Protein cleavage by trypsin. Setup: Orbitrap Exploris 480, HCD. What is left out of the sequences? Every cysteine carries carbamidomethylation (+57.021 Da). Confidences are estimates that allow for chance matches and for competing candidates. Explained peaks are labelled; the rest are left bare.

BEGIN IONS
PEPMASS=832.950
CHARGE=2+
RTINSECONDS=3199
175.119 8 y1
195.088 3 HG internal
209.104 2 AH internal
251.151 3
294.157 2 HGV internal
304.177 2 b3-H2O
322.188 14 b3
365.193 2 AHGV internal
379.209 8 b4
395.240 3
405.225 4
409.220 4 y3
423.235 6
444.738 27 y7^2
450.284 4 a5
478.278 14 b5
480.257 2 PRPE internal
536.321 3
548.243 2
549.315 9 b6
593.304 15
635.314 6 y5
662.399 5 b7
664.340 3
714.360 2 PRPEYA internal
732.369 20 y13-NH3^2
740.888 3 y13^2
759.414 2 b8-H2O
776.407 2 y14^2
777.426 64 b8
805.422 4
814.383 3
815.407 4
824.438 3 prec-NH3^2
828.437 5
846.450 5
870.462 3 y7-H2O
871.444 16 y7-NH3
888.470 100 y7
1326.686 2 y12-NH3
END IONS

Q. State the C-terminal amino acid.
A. Arginine, i.e. R.

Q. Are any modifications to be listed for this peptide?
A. No, none.

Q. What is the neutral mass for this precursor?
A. Taking the proton mass 1.00728 off the m/z and then multiplying by 2 gives 1663.885 Da.

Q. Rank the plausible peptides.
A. LAHGVALDPRPEYAR, near certain, 99%

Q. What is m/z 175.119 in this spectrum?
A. Assignment for m/z 175.119: y1, i.e. the last residue (R), charge 1+.

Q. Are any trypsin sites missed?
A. No, none.